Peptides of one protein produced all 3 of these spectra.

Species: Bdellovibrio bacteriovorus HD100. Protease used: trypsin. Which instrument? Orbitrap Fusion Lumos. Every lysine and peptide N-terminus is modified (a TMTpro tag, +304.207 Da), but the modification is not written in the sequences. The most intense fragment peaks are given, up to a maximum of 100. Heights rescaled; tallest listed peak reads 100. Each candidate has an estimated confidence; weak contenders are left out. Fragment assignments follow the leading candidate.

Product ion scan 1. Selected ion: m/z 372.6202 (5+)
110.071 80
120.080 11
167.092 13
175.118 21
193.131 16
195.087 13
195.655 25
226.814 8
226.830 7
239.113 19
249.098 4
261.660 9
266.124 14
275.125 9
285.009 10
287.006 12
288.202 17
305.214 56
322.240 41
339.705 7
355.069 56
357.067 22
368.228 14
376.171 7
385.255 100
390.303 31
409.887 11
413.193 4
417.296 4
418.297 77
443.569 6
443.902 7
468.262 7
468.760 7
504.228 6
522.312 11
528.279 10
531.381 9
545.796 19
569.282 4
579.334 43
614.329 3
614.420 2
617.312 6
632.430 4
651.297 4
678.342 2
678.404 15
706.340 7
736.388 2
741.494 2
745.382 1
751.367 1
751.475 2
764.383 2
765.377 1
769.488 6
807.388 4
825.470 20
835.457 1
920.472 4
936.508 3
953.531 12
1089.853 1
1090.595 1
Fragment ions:
110.071	Imm-H
120.080	Imm-F
167.092	int. GH-CO
175.118	y1
193.131	y3 2+
195.087	int. GH
239.113	int. TH
261.660	y4 2+
266.124	int. HQ
275.125	int. HH
288.202	y2
305.214	tag ion
339.705	y6 2+
368.228	y3-NH3
376.171	int. THH
385.255	y3
390.303	a1
409.887	y10 3+
413.193	int. HQF
418.297	b1
443.569	y11 3+
443.902	y11 3+ 13C
468.760	y8-NH3 2+
504.228	int. THHQ
522.312	y4
531.381	b2
545.796	y9 2+
579.334	y5
614.329	y10 2+
614.420	b3-H2O
632.430	b3
678.404	y6
741.494	a4
751.475	b4-H2O
769.488	b4
825.470	y7
936.508	y8-NH3
953.531	y8
1090.595	y9
Ranking: {"ILTHHQFVGHPLR": "99%"}

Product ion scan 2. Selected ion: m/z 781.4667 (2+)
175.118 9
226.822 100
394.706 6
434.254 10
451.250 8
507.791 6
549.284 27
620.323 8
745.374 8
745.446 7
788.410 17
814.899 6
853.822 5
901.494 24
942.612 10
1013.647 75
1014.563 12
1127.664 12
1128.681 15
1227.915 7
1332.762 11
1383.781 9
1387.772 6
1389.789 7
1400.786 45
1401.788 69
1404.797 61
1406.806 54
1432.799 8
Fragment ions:
175.118	y1
434.254	b1
549.284	b2
620.323	b3
788.410	b5
901.494	b6
942.612	y8
1013.647	y9
1127.664	b8
1128.681	y10
Ranking: {"EDAPALLLFLR": "99%"}

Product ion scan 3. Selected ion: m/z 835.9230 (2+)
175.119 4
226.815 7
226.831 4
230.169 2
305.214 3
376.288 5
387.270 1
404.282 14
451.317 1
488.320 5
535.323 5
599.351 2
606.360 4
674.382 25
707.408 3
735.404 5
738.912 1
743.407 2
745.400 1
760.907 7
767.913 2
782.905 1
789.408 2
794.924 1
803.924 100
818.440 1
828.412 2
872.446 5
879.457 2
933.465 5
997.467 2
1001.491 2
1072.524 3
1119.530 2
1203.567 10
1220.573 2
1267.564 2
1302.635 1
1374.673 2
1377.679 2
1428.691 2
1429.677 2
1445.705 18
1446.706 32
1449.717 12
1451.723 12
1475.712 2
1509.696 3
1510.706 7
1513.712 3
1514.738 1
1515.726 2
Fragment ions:
175.119	y1
305.214	tag ion
376.288	a1
387.270	y3
404.282	b1
488.320	y4
535.323	b2
599.351	y5-H2O
606.360	b3
674.382	y6
707.408	a4
735.404	b4
789.408	y7
803.924	p-CH4SO 2+
818.440	b5-CH4SO
872.446	y8-CH4SO
933.465	b6-CH4SO
997.467	b6
1001.491	y9-CH4SO
1072.524	y10-CH4SO
1119.530	b8-CH4SO
1203.567	y11-CH4SO
1220.573	b9-CH4SO
1267.564	y11
Ranking: {"VMAEM(ox)DGETIVR": "99%"}

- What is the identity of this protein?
  NADH-quinone oxidoreductase subunit C/D (nuoC, Q6MIR5).

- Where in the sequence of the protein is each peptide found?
  EDAPALLLFLR (36-46), ILTHHQFVGHPLR (130-142), VMAEMDGETIVR (194-205).

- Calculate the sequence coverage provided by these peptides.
  Covered: 36 of 560 residues = 6%.